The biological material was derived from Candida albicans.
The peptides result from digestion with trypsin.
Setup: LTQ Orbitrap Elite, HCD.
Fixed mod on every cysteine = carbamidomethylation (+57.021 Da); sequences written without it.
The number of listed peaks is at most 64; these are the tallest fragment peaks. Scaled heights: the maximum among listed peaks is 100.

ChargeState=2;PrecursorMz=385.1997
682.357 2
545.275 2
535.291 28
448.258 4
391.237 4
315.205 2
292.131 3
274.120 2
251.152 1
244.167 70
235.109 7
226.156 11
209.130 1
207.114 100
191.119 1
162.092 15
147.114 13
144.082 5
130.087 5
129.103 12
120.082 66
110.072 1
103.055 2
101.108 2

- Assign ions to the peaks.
  147.114 (y1 +K), 244.167 (y2 +P), 391.237 (y3 +F), 448.258 (y4 +G), 535.291 (y5 +S), 682.357 (y6 +F), 235.109 (b2 +SF), 129.103 (y1-H2O), 130.087 (y1-NH3), 226.156 (y2-H2O), 207.114 (a2), 274.120 (internal FSG-H2O), 292.131 (internal FSG), 101.108 (immonium K), 120.082 (immonium F)

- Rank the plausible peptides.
  SFSGFPK
Certainty: 99%
Also possible: none

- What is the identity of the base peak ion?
  The peak at m/z 207.114 comes from a2, that is, the first 2 residues (SF), charge 1+, minus CO.

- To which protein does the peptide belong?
  Ecm33p (ECM33, A0A1D8PCY4), residues 291 to 297.

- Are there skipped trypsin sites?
  Missed cleavages: none.

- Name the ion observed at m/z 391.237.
  That's y3 at m/z 391.237, in other words the last 3 residues (FPK), charge 1+.